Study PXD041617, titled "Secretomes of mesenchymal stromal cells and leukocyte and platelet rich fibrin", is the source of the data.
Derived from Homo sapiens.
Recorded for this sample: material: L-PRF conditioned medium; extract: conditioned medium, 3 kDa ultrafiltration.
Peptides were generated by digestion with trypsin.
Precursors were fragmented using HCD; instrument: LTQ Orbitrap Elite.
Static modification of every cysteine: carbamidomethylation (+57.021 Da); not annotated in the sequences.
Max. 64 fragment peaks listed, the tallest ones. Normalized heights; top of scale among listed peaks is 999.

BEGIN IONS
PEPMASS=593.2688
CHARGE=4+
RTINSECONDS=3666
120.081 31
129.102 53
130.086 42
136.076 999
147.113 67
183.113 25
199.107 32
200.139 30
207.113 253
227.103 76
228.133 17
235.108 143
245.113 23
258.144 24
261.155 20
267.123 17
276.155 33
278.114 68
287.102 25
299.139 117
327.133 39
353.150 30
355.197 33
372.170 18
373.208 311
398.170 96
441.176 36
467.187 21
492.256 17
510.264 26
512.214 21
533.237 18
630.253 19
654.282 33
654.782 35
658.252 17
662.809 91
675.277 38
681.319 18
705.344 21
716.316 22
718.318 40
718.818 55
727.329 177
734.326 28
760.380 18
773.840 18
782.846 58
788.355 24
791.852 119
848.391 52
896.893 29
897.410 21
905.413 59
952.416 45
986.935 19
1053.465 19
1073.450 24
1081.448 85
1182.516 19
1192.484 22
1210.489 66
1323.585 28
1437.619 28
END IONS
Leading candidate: YAYYNLEESCTRFYHPEK
Chance of being right: 99%
Molecular formula: C108H148N26O33S; Mass error: +1.6 ppm; Explained intensity: 81%; Cleavages seen: 11 of 17; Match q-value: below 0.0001; Protein match: Complement C3 (C3, P01024); Measured neutral mass: 2369.046 Da; Termini: one end was not made by the enzyme
Assignments:
immonium F 120.08
y1-H2O 129.10
y1-NH3 130.09
immonium Y 136.08
y1 147.11
int. PE-CO 199.11
int. NL-CO 200.14
a2 207.11
int. PE 227.10
int. NL 228.13
b2 235.11
y2-H2O 258.14
y2 276.16
int. YN 278.11
int. YY-CO 299.14
int. YY 327.13
y3-H2O 355.20
y3 373.21
b3 398.17
int. YYN 441.18
y4-H2O 492.26
y4 510.26
int. AYYN 512.21
b5-NH3 658.25
y10++ 662.81
b5 675.28
y11-H2O++ 718.32
y11-NH3++ 718.82
y11++ 727.33
y12-H2O++ 782.85
b6 788.36
y12++ 791.85
y13++ 848.39
y14-NH3++ 896.89
y14++ 905.41
y15++ 986.94